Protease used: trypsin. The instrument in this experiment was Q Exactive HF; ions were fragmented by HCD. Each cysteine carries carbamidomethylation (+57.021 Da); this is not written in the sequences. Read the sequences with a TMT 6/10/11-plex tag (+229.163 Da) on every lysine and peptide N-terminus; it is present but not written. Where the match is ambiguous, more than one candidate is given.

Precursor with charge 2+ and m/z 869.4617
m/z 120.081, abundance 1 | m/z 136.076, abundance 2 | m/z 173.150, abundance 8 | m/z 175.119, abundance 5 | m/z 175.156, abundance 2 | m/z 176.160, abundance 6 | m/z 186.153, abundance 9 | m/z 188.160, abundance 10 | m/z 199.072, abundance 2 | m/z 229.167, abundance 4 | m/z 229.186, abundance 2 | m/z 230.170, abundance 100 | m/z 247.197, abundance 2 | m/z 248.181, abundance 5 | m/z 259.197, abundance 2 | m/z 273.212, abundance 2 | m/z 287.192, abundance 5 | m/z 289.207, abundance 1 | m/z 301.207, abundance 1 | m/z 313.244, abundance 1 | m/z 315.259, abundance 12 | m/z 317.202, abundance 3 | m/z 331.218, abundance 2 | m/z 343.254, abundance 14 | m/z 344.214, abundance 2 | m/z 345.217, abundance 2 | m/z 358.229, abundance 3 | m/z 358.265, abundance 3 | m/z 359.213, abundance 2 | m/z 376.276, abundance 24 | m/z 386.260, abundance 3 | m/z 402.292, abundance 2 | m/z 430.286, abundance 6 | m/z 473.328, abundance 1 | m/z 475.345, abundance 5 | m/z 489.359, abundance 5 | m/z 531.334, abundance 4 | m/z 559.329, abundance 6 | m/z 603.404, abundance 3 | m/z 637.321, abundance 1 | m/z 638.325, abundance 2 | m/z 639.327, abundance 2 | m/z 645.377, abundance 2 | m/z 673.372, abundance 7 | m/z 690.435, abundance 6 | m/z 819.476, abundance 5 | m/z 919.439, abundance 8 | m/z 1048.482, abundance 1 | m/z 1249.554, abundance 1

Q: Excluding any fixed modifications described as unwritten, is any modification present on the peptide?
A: None.

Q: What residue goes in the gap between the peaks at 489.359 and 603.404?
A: Subtraction gives 114.045, which matches the residue mass of asparagine (N) (114.043).

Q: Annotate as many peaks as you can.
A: {"230.170": "cleaved tag", "315.259": "a1", "343.254": "b1", "358.265": "y1-H2O", "376.276": "y1", "402.292": "a2", "430.286": "b2", "489.359": "y2", "531.334": "a3", "559.329": "b3", "603.404": "y3", "645.377": "a4", "673.372": "b4", "690.435": "y4", "819.476": "y5", "919.439": "b6", "1048.482": "b7", "1249.554": "b9"}

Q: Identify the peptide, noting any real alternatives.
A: LSENMDESNLK - confident